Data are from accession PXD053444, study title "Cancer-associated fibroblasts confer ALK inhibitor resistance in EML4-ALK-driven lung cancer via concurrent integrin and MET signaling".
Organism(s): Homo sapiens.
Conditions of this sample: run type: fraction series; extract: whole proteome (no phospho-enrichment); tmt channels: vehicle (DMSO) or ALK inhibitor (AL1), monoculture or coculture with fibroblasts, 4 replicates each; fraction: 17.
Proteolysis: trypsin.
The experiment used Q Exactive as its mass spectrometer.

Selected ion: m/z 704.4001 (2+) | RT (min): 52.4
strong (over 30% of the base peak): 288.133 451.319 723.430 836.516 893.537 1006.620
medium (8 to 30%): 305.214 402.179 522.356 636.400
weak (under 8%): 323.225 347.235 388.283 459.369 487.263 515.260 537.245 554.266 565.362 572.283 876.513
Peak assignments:
y4 723.430
y6 893.537
y1 451.319
b2 288.133
y5 836.516
y7 1006.620
y3 636.400
y2 522.356
b3 402.179
tag ion 305.214
b4 515.260
y6-NH3 876.513
b5 572.283
b5-H2O 554.266
a4 487.263
Best candidate: TWNLGLSNAK[TMTpro], 99%
Formula: C57[13C]7H103N15[15N]2O18
Calculated monoisotopic mass: 1406.7843 Da
Precursor mass error: +1.0 ppm
Taxon: Homo sapiens
Stretches of unproven order: T1-W2